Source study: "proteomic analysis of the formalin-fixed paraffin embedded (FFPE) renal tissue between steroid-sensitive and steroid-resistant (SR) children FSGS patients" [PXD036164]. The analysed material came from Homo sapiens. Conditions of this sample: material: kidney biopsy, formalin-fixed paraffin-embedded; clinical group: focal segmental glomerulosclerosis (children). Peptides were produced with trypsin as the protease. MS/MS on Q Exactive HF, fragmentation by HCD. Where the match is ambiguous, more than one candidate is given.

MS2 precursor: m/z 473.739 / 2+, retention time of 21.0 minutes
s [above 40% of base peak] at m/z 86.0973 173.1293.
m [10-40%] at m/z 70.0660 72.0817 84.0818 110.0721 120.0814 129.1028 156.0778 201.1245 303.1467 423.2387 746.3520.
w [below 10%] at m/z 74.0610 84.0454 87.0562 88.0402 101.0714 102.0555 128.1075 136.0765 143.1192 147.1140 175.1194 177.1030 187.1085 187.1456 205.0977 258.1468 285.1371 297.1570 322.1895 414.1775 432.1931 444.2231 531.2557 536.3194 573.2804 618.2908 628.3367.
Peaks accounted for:
- y1, 156.0778
- y2, 303.1467
- y3, 432.1931
- y4, 531.2557
- y5, 618.2908
- y7, 746.3520
- b2, 201.1245
- b3, 258.1468
- y2-H2O, 285.1371
- y3-H2O, 414.1775
- a2, 173.1293
- int SV, 187.1085
- imm(V), 72.0817
- imm(E-H2O), 84.0454
- imm(L/I), 86.0973
- imm(E), 102.0555
- imm(H), 110.0721
- imm(F), 120.0814
Top hit: SIGASVEFH, 99%
Formula: C42H63N11O14 | From protein: Basement membrane-specific heparan sulfate proteoglycan core protein (HSPG2, P98160) | Location: 3412-3420 | Specificity: one end was not made by the enzyme